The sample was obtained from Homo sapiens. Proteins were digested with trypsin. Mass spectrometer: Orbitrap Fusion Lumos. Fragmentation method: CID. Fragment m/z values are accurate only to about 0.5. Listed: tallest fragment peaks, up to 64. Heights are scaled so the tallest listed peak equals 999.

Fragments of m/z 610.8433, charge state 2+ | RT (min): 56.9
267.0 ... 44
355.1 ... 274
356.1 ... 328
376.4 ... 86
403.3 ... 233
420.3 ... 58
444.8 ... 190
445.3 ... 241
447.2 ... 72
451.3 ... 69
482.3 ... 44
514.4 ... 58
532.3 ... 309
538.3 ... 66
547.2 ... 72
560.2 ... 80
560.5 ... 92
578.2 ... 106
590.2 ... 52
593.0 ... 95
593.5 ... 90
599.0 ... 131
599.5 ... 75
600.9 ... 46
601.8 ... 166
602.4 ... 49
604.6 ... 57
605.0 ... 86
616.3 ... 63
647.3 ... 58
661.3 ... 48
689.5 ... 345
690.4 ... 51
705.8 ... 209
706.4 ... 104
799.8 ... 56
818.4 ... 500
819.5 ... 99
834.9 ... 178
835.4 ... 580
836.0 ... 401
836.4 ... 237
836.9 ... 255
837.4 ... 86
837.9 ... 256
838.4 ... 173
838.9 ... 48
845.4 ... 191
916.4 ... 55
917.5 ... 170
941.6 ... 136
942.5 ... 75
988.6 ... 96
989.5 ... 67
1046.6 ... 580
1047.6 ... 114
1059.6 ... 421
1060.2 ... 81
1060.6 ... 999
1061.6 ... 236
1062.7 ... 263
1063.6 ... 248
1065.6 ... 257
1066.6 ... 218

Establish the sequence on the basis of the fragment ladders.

A neutral mass of 1219.672 Da follows from the precursor at m/z 610.8433 with charge 2+.

y-ion ladder, read starting at the C-terminus, from H2O plus a proton (19.018):
y? 403.3: +384.3 = an unresolved gap
y? 532.3: +129.0 = E
y? 661.3: +129.0 = E
y? 845.4: +184.1 = a gap (could be A + L/I, or P + S, in either order)
Beyond the last y ion, up to the whole peptide (MH+): 375.3 = A with the terminal +304.21

Start at 1.007 (a proton) and follow the b series from the N-terminus:
b2 447.2: +446.2 = a mass that would fit A + A, after taking off the terminal +304.21
b3 560.5: +113.3 = L/I
b4 689.5: +129.0 = E
b5 818.4: +128.9 = E
b6 917.5: +99.1 = V
b7 1046.6: +129.1 = E
From the last b ion to the whole peptide (MH+ - H2O): 156.1 = R

From b 447.2, y 845.4 and the neutral mass: 70.9 = A

Peptide match (tmtpro)-AALEEVER; calc. mass 1219.673 Da. The masses do not tell L from I, so that choice is not read from the ladders.

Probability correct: 99%
Peak labels: y3 at 403.3, b2 at 447.2, y4-H2O at 514.4, y4 at 532.3, b3 at 560.5, precursor-H2O^2+ at 601.8, y5 at 661.3, b4 at 689.5, b4 M+1 at 690.4, b5 at 818.4, b5 M+1 at 819.5, y7 at 845.4, b6 at 917.5, b7 at 1046.6, b7 M+1 at 1047.6